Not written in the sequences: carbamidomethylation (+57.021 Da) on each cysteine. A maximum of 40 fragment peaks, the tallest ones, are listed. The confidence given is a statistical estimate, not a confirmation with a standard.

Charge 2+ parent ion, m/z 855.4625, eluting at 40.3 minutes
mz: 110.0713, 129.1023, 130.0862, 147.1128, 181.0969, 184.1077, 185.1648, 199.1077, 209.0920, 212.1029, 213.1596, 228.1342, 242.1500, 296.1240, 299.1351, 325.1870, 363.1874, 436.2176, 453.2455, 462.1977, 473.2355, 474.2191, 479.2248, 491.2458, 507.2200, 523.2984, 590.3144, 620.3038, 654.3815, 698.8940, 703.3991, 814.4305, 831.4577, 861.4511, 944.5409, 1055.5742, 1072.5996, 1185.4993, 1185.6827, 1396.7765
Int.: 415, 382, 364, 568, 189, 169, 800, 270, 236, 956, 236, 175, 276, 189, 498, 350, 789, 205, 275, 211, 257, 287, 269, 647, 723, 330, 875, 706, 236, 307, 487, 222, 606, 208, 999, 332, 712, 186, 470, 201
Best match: EPSPNLQLQIVQSQ[Deamidated]K [99%]
Modified residues: deamidation on Q14; Protein match: Titin (TTN, Q8WZ42); Taxon: Homo sapiens; Stretches of unproven order: E1-S3, P4-N5, S13-Q14
Peak identities:
y1+ 147.11
y3+ 363.19
y4+ 491.25
y5+ 590.31
y6+ 703.40
y7+ 831.46
y8+ 944.54
y9+ 1072.60
y10+ 1185.68
y12+ 1396.78
y12++ 698.89
y1-H2O+ 129.10
y1-NH3+ 130.09
y4-H2O+ 473.24
y4-NH3+ 474.22
y7-NH3+ 814.43
y9-NH3+ 1055.57
b2-H2O+ 209.09
b3-H2O+ 296.12
b5-H2O+ 507.22
b6-H2O+ 620.30
b8-H2O+ 861.45
a2+ 199.11
internal-PN-CO 184.11
internal-IV-CO 185.16
internal-PN 212.10
internal-IV 213.16
internal-NL 228.13
internal-LQ 242.15
internal-SPN 299.14
internal-PNL 325.19
internal-PNLQ 453.25

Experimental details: The sample was obtained from Homo sapiens. Recorded for this sample: clinical group: histologically normal; time: adult; material: heart; extract: basic reversed-phase peptide fractionation; method: basic reversed-phase fractionation, LTQ Orbitrap Velos; fraction: 06. Digestion protease: trypsin. Fragmentation = HCD.